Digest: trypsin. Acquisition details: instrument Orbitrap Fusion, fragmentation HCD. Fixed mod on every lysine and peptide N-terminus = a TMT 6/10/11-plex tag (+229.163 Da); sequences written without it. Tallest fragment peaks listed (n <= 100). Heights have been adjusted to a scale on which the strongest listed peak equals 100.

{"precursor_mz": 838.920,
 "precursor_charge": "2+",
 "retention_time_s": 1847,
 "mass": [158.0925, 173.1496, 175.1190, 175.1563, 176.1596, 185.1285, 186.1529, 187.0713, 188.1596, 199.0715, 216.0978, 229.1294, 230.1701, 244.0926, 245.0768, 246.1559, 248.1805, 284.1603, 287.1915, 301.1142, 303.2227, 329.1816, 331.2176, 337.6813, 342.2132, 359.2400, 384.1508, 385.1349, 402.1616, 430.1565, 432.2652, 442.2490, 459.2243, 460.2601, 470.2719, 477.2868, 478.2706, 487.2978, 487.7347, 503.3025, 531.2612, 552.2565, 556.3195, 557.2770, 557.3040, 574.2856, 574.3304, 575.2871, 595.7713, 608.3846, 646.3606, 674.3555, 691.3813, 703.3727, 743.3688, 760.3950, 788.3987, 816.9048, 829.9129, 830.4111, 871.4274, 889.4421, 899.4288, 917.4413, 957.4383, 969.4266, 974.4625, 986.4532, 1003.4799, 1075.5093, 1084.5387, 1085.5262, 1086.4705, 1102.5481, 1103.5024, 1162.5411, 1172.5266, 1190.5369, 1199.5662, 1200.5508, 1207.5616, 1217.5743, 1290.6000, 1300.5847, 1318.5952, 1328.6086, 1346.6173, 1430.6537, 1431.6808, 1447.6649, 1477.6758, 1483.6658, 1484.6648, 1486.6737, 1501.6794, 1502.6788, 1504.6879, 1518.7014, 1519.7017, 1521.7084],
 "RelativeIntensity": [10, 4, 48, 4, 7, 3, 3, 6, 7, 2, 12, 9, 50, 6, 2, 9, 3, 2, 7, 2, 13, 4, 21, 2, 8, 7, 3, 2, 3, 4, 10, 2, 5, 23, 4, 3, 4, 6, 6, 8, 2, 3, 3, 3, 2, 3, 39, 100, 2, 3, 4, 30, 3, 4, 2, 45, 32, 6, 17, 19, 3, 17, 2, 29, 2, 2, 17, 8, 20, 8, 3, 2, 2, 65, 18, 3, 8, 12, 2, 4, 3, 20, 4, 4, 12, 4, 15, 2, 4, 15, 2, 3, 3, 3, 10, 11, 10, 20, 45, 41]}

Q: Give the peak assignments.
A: 175.1190 (y1+) | 246.1559 (y2+) | 359.2400 (y3+) | 487.2978 (y4+) | 574.3304 (y5+) | 703.3727 (y6+) | 760.3950 (y7+) | 889.4421 (y8+) | 1003.4799 (y9+) | 1102.5481 (y10+) | 1217.5743 (y11+) | 1346.6173 (y12+) | 331.2176 (b1+) | 460.2601 (b2+) | 575.2871 (b3+) | 674.3555 (b4+) | 788.3987 (b5+) | 917.4413 (b6+) | 974.4625 (b7+) | 1103.5024 (b8+) | 1190.5369 (b9+) | 1318.5952 (b10+) | 1431.6808 (b11+) | 158.0925 (y1-NH3+) | 229.1294 (y2-NH3+) | 342.2132 (y3-NH3+) | 470.2719 (y4-NH3+) | 556.3195 (y5-H2O+) | 557.3040 (y5-NH3+) | 743.3688 (y7-NH3+) | 871.4274 (y8-H2O+) | 986.4532 (y9-NH3+) | 1084.5387 (y10-H2O+) | 1085.5262 (y10-NH3+) | 1199.5662 (y11-H2O+) | 1200.5508 (y11-NH3+) | 1328.6086 (y12-H2O+) | 442.2490 (b2-H2O+) | 557.2770 (b3-H2O+) | 899.4288 (b6-H2O+) | 957.4383 (b7-NH3+) | 1086.4705 (b8-NH3+) | 1172.5266 (b9-H2O+) | 1300.5847 (b10-H2O+) | 303.2227 (a1+) | 432.2652 (a2+) | 646.3606 (a4+) | 1075.5093 (a8+) | 1162.5411 (a9+) | 1290.6000 (a10+) | 829.9129 (parent-H2O++) | 830.4111 (parent-NH3++) | 185.1285 (int LA) | 187.0713 (int EG) | 216.0978 (int SQ) | 244.0926 (int NE) | 245.0768 (int ED) | 301.1142 (int NEG) | 329.1816 (int SQL) | 402.1616 (int GESQ) | 430.1565 (int NEGE) | 230.1701 (intact tag)

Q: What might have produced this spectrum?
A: TEDVNEGESQLAR (prob. 0.99)

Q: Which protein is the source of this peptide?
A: LD37241p (slif, Q9VNP7), residues 13 to 25.

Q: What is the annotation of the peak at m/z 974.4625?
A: The ion b7+ accounts for m/z 974.4625: the first 7 residues (TEDVNEG), charge 1+.